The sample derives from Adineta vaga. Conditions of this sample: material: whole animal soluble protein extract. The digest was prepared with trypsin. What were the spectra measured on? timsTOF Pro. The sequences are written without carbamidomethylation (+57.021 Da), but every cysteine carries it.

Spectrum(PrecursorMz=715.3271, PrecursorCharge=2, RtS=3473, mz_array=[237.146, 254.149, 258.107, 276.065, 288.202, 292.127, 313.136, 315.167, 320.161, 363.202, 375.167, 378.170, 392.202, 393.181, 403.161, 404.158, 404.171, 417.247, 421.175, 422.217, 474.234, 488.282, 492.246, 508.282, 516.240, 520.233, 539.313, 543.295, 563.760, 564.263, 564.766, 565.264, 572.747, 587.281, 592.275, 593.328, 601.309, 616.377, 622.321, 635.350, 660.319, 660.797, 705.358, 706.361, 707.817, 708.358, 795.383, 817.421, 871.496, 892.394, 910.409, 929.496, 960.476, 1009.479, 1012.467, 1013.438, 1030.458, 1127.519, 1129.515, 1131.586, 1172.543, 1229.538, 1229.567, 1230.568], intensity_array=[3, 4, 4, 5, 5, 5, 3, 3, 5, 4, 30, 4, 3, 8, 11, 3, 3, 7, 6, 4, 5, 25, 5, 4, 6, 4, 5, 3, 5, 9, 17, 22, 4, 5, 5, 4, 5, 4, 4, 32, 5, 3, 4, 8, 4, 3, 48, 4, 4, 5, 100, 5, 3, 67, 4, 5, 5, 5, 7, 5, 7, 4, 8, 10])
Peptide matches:
- EAGYVDCFAELR: almost certain, 99%
Mods: only the fixed ones; Formula: C62H92N16O21S; Monoisotopic mass: 1428.6344 Da; Mass error: +3.7 ppm; Cleavages seen: 9 of 11; Order not shown by the fragments: E1-A2, L11-R12
What each peak is:
m/z 288.202: y2
m/z 417.247: y3
m/z 488.282: y4
m/z 635.350: y5
m/z 795.383: y6
m/z 910.409: y7
m/z 1009.479: y8
m/z 1172.543: y9
m/z 1229.567: y10
m/z 258.107: b3
m/z 421.175: b4
m/z 520.233: b5
m/z 892.394: y7-H2O
m/z 403.161: b4-H2O
m/z 492.246: a5
m/z 276.065: DC internal
m/z 292.127: AGY internal
m/z 320.161: GYV internal
m/z 1230.568: y10 M+1